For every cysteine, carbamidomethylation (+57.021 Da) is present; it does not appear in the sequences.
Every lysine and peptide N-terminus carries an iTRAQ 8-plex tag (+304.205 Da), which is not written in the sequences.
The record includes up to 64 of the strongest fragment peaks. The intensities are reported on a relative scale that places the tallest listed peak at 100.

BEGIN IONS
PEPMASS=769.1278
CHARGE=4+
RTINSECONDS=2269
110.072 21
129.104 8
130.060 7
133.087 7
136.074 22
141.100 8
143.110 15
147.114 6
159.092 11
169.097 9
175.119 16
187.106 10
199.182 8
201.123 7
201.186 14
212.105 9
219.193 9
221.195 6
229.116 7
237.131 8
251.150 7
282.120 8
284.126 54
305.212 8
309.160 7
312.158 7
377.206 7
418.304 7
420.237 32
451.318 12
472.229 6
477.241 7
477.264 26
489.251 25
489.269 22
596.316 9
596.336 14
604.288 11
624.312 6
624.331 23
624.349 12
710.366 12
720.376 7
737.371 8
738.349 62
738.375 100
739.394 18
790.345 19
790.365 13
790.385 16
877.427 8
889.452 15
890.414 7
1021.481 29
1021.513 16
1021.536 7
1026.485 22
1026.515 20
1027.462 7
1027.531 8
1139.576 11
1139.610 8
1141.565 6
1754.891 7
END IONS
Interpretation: DGFNPADVEAGLYGSHLHVWDWQR, firm, 99%
Modified residues: only the fixed ones; Chemical formula: C133[13C]7H197N38[15N]O40; Calculated monoisotopic mass: 3072.4785 Da; Precursor error: +1.2 ppm; Explained intensity: 54%; Backbone bonds with an ion: 12 of 23; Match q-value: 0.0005; Protein: Methanethiol oxidase (SELENBP1, A0ABI7Z859); Observed mass: 3072.482 Da
Fragment annotation:
  110.072 imm. H
  136.074 imm. Y
  159.092 imm. W
  169.097 internal PA
  175.119 y1
  212.105 internal NP
  251.150 internal HL
  282.120 internal GSH
  284.126 internal PAD
  305.212 cleaved tag
  420.237 b1
  472.229 y3-NH3
  477.264 b2
  489.251 y3
  596.336 a3
  604.288 y4
  624.331 b3
  720.376 b4-H2O
  738.375 b4
  790.365 y5
  877.427 y14++
  889.452 b6-NH3
  1021.481 b7
  1026.485 y7
  1139.576 y8

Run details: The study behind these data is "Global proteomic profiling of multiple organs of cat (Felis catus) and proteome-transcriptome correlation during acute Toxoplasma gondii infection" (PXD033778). The origin of the sample is Felis catus. The protease here was trypsin. Instrument | TripleTOF 5600.